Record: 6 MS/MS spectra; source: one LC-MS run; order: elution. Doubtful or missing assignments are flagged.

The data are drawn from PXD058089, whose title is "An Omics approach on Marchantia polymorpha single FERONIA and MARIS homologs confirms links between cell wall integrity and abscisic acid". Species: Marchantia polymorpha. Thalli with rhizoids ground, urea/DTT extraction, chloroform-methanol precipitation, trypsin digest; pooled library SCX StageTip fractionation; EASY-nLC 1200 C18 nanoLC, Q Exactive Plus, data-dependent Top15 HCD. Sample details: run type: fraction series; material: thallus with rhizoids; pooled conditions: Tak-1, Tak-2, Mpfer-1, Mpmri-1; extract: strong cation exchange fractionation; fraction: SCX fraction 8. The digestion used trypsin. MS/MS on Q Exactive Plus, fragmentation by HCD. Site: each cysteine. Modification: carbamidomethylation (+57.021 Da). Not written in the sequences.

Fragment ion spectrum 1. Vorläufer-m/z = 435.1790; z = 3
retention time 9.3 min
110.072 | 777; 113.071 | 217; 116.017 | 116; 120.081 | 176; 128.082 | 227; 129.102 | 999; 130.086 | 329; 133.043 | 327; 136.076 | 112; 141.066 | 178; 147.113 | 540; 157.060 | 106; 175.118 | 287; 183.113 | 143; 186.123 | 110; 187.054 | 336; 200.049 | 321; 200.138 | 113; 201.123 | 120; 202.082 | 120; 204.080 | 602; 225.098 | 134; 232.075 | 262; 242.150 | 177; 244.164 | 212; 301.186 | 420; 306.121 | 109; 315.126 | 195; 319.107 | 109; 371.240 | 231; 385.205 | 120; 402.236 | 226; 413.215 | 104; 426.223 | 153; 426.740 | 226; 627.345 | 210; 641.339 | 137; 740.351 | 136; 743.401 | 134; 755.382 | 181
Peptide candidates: no confident match

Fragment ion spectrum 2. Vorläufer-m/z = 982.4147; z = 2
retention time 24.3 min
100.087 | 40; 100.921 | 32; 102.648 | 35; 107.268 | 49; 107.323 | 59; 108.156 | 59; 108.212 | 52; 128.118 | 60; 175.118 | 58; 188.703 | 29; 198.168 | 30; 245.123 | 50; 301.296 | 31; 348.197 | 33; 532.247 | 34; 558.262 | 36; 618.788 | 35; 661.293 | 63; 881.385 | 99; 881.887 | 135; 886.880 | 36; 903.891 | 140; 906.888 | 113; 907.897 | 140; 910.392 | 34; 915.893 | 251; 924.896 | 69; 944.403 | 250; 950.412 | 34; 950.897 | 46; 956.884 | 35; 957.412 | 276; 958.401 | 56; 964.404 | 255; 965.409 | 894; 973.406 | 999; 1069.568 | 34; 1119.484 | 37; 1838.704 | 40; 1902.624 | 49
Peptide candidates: unassigned

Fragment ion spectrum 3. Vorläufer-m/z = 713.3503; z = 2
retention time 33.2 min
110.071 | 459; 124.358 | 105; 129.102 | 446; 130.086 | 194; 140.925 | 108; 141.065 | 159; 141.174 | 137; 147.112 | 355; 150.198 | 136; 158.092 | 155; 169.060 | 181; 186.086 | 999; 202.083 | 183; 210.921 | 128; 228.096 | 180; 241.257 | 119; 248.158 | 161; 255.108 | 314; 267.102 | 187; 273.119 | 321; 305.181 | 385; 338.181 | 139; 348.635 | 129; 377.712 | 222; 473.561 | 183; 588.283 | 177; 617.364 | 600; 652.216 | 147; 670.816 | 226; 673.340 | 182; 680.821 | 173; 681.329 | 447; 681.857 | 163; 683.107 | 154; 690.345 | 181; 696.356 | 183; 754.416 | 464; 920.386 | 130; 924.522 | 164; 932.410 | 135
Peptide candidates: not identified

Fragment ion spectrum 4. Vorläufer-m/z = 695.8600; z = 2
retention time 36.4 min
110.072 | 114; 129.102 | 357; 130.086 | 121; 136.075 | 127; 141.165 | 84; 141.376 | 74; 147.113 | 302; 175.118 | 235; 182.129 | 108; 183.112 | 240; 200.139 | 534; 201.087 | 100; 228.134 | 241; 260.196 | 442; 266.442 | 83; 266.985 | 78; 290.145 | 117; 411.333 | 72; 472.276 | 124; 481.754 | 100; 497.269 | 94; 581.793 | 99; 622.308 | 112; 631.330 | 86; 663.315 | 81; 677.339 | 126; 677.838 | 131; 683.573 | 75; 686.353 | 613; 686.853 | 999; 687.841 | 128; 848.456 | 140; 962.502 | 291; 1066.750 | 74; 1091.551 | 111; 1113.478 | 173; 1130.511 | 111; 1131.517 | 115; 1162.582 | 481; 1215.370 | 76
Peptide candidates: no reliable match

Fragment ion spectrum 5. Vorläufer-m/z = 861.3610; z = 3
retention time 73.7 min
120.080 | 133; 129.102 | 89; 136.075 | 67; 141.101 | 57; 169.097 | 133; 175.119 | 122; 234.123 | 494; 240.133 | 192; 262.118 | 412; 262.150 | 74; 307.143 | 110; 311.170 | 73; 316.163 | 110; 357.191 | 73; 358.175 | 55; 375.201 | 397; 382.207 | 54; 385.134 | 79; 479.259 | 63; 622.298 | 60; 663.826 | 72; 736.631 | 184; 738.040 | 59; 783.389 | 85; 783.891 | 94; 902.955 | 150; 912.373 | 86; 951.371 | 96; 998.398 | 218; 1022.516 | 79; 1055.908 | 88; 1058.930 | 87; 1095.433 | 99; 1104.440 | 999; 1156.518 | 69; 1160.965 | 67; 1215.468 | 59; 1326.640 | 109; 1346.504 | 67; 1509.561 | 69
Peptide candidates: no confident match

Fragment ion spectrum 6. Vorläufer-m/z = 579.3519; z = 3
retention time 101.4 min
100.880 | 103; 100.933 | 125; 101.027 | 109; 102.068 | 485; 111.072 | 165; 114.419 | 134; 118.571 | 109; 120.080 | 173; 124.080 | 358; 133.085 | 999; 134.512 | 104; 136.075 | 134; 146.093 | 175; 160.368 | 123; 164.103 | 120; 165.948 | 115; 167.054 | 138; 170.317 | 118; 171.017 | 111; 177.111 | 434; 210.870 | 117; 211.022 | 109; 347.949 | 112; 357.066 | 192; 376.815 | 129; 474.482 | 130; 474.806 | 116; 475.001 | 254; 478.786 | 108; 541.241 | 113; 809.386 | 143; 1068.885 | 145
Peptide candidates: no peptide assigned